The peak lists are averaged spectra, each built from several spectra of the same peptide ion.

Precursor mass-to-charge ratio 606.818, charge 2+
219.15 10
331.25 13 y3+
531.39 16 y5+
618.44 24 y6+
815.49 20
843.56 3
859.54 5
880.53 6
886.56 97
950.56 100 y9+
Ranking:
- YVAM[Oxidation]NSISALK: 0.90
PTMs: oxidation on M4 | Molecular formula: C53H89N13O17S | Calculated mass: 1211.6220 Da | Intensity explained: 52% | Bond coverage: 4 of 10 | Order not fixed by the main ion series: Y1-V2, A3-N5, I7-S8, A9-K11

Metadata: The sample derives from Zea mays. The method of fragmentation was HCD. MS2 resolution: low (0.5 m/z tolerance).